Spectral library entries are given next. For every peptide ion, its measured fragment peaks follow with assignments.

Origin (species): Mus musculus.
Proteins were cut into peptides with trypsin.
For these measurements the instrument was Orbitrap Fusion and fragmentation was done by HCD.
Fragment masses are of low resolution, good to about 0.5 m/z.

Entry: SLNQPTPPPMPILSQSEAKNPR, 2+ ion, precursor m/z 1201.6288
129.07=19
132.05=17
173.13=21 [a2]
175.11=25 [y1]
201.12=23 [b2]
226.15=28
243.16=71
244.19=19
272.20=48 [y2]
315.13=27 [b3]
332.21=42
386.26=25 [y3]
423.23=23
426.21=18 [b4-NH3]
443.21=87 [b4]
476.29=24
585.39=17 [y5]
606.36=18
624.32=18 [b6-NH3]
633.18=19
641.41=36 [b6]
670.54=17
719.71=84
753.55=32
762.16=115
763.06=27
784.40=34
785.15=36
819.71=101
820.65=42
832.92=62 [y15++]
833.55=69
881.78=734 [y16++]
882.60=117
929.66=23 [y8]
932.43=24 [b9]
948.81=68
958.62=23
980.89=81 [y18++]
981.61=26
1000.74=84
1069.88=201
1071.19=86
1078.86=1000
1079.70=435
1080.67=79
1129.64=28 [y10]
1170.17=36
1175.82=83
1176.71=48
1192.96=71
1193.81=60
1203.74=34
1205.78=35
1325.45=195
1326.28=86
1327.33=20
1339.74=50 [y12]
1340.75=35 [y12 13C]
1445.86=24 [a14]
1446.79=27
1447.79=18
1762.00=18
1762.92=19
Estimated confidence: near certain

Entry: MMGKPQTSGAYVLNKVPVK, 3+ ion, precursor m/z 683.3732
129.16=575 [y1-H2O]
130.12=208
136.12=367 [immonium Y]
147.09=289 [y1]
186.14=471
187.14=387
201.11=106
226.15=149
229.18=122 [y2-NH3]
235.13=320 [a2]
243.18=103
263.12=175 [b2]
317.15=102
327.22=124
341.16=131
343.27=725 [y3]
344.24=156
369.15=108
428.21=113
442.32=172 [y4]
449.01=109 [y8++]
455.27=131
468.31=105
495.29=138 [b10++]
525.36=761
530.60=97 [y9++]
554.41=109
562.99=127
570.33=139 [y5]
577.06=114 [b11++ or y16+++]
651.37=204
674.94=321
679.28=691
717.45=102
746.28=149
752.68=104 [y14++]
769.48=102
797.56=445 [y7]
798.56=184 [y7 13C]
801.21=1000 [y15++]
802.04=207
825.80=270
853.69=213 [b16++]
893.80=491 [y17++]
896.62=190 [y8]
959.27=240 [y18++]
960.10=97
966.51=81
981.59=139
989.54=295 [b10]
990.48=144 [b10 13C]
1059.65=118 [y9]
1060.79=65 [y9 13C]
1062.64=74
1063.60=84
1138.59=115
1151.68=84
1152.56=211 [b11]
1153.57=150 [b11 13C]
1251.58=96 [b12]
1252.67=94 [b12 13C]
1258.66=78
1259.71=77
1274.74=100 [y12]
Estimated confidence: near certain